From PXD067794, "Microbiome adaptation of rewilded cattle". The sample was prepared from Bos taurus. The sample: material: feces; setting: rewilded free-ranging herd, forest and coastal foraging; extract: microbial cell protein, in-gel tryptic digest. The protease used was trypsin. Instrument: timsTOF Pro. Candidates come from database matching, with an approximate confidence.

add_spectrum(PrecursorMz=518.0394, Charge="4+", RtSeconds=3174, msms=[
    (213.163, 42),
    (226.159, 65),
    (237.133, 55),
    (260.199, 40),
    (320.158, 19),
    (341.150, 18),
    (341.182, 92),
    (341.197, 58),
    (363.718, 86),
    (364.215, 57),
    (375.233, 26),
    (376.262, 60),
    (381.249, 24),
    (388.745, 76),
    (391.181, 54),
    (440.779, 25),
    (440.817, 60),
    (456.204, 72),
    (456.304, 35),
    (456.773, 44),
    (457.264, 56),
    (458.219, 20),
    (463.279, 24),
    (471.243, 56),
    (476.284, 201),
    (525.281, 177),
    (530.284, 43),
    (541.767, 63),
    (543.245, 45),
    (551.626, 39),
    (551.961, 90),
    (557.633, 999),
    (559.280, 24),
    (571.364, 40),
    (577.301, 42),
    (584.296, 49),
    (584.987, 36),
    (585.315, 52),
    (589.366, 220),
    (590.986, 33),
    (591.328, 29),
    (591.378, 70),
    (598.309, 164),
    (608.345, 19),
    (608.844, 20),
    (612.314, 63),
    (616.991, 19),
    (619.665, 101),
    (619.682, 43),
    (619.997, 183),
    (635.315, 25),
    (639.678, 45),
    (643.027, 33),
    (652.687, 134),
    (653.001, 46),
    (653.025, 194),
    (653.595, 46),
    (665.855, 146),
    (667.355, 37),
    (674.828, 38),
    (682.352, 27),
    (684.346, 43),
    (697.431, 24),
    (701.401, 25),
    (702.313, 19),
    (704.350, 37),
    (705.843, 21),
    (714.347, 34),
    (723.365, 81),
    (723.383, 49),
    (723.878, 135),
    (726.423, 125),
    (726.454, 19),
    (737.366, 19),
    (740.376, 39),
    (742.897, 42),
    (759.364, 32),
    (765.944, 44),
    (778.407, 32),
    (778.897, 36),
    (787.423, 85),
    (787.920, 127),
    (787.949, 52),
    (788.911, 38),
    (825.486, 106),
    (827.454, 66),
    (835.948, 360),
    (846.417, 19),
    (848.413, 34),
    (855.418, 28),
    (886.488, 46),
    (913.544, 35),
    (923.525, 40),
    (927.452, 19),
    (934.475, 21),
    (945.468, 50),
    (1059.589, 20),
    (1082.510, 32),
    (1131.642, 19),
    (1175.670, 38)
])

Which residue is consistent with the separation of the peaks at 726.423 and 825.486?
The peaks are 99.063 apart, matching valine (V) with residue mass 99.068.

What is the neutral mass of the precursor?
Subtract 1.00728 from the m/z and multiply the result by 4: 2068.128 Da.

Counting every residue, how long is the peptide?
Length: 19 residues.

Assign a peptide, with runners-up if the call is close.
IVSVPKDN[Deamidated]GVFSVHITSLR 98%

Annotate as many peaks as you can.
213.163 is b2; 237.133 is internal-VH; 341.182 is internal-PKD; 363.718 is y6++; 375.233 is y3; 381.249 is b4-H2O; 456.204 is internal-PKDN[Deamidated]; 456.773 is y8++; 476.284 is y4; 525.281 is y14+++; 557.633 is y15+++; 571.364 is y5-H2O; 589.366 is y5; 608.345 is y11++; 608.844 is y11++ isotope; 619.665 is y17+++; 619.997 is y17+++ isotope; 652.687 is y18+++; 653.025 is y18+++ isotope; 665.855 is y12++; 723.365 is y13++; 726.423 is y6; 778.407 is y14-H2O++; 778.897 is y14-NH3++; 787.423 is y14++; 787.920 is y14++ isotope; 788.911 is b15-NH3++; 825.486 is y7; 835.948 is y15++; 1059.589 is y9

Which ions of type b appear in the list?
b2.

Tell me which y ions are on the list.
y3, y4, y5, y6, y7, y8, y9, y11, y12, y13, y14, y15, y17 and y18.

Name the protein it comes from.
Polymeric immunoglobulin receptor (PIGR, P81265), residues 297 to 315.